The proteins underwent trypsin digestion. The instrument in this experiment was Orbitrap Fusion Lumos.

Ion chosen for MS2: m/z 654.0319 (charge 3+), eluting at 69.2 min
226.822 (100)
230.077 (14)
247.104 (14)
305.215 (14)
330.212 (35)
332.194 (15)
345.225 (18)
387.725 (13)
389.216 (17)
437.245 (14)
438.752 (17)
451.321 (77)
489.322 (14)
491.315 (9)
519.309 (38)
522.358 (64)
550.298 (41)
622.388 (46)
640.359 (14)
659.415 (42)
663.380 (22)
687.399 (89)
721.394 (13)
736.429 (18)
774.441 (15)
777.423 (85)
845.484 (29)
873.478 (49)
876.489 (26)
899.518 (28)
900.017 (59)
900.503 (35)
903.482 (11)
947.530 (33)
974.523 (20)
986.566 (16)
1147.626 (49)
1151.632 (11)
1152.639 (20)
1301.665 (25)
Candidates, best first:
1. (tmtpro)-S(fo)VPAWLEADHAK(tmtpro) - 90%
PTMs: a TMTpro tag on the N-terminus, formylation on S1 and a TMTpro tag on K12 | Molecular formula: C77[13C]14H140N18[15N]4O25 | Calculated mass: 1959.0711 Da | Mass error: +1.4 ppm | Explained intensity: 43% | Bonds covered: 9 of 11 | Taxon: Bdellovibrio bacteriovorus | Measured neutral mass: 1959.074 Da | Order not shown by the fragments: S1-V2, P3-A4
Assignments:
| m/z | ion |
|---|---|
| 451.321 | y(1) |
| 522.358 | y(2) |
| 659.415 | y(3) |
| 330.212 | y(3)^2+ |
| 774.441 | y(4) |
| 387.725 | y(4)^2+ |
| 845.484 | y(5) |
| 974.523 | y(6) |
| 721.394 | y(10)^2+ |
| 519.309 | b(2) |
| 687.399 | b(4) |
| 873.478 | b(5) |
| 986.566 | b(6) |
| 1301.665 | b(9) |
| 491.315 | a(2) |
| 305.215 | intact tag |